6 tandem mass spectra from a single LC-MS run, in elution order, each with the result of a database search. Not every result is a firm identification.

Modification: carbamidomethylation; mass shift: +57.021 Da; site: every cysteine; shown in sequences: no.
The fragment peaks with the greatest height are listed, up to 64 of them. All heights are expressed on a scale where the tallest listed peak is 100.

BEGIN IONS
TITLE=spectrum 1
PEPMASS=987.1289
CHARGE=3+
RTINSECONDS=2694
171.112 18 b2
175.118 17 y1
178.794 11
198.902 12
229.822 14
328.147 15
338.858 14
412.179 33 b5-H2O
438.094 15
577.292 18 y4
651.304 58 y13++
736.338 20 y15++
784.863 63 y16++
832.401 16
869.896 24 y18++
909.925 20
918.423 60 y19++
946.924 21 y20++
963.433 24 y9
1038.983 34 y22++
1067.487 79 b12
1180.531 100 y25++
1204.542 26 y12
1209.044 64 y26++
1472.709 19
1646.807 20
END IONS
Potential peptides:
1. GLSGDLGPEGPSGPP(+15.99)GPP(+15.99)GPPGSGGGQSHQHR (prob. 0.35)

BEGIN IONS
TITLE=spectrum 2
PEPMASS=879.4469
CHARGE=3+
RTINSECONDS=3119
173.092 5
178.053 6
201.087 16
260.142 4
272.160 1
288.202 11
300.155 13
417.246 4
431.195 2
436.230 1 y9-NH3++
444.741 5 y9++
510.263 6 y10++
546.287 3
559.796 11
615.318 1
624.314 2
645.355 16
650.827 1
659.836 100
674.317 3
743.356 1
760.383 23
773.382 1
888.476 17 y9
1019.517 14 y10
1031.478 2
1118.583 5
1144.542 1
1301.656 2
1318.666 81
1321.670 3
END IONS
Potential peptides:
1. KRSMPVLTEEELDSMCPTAAAVAK at M+2 (prob. 0.60)

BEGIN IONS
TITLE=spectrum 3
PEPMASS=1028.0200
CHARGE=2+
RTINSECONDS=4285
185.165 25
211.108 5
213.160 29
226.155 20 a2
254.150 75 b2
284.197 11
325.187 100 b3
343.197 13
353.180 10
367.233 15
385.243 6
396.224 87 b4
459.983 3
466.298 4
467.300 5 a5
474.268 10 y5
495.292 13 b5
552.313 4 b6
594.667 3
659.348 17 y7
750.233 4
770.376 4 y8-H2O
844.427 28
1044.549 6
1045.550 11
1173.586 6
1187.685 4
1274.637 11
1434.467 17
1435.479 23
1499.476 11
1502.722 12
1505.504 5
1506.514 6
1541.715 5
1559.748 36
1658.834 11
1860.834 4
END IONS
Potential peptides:
1. (+26.02)-VQAAVGPMTESLGEGQGQAAK (prob. 0.40)

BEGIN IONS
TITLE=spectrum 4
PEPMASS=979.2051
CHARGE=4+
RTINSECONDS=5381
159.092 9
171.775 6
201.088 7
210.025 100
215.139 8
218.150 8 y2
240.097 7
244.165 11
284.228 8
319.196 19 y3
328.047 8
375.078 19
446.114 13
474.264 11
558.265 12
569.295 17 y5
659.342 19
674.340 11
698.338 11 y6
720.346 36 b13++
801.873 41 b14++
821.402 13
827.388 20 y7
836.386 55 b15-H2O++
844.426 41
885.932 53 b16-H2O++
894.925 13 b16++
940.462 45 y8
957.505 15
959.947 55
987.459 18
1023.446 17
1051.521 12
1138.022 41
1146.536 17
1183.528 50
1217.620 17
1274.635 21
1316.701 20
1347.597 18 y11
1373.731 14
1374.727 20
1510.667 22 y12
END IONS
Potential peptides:
1. ASRPFSM(+15.99)QPHGVQYSVEQSGTLYYN(+0.98)ELEESYTAK (prob. 0.60)
2. ASRPFSM(+15.99)QPHGVQYSVEQSGTLYYNELEESYTAK at M+1 (prob. 0.20)
Taxon: Salmo salar

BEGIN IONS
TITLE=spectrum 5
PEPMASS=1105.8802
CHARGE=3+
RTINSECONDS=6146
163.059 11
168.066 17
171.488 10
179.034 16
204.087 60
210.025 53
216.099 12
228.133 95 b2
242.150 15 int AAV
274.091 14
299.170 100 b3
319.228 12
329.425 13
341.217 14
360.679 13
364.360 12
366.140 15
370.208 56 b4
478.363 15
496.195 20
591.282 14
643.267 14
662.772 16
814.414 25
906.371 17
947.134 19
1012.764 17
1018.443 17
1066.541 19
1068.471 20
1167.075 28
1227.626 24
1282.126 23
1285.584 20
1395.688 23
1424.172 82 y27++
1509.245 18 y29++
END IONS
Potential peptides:
1. VQAAVGPMTESLGEGQGQAAKDYIEELQGNPK (prob. 0.50)

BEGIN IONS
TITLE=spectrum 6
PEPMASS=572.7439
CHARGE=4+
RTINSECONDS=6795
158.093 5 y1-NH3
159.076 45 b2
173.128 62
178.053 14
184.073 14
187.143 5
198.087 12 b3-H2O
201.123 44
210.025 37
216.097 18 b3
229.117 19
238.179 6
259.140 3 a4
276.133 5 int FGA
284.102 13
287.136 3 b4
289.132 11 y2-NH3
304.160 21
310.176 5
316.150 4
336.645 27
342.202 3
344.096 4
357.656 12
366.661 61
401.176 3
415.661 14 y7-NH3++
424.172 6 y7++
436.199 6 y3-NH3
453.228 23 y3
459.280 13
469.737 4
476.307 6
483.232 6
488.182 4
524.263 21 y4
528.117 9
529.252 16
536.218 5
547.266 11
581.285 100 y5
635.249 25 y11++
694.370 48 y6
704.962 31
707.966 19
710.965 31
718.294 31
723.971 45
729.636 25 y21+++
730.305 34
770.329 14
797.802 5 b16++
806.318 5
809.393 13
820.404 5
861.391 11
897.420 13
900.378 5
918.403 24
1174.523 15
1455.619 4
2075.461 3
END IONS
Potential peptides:
1. TGGAADRFGADSFGMDLGAFMR with a calcium ion in place of two protons (+37.947 Da); the site is not settled (prob. 0.40)

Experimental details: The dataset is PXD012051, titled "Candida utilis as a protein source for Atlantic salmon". Sample source (organism): Salmo salar. Sample details: material: blood plasma. Digest: trypsin. Measurements were performed with Q Exactive as the instrument.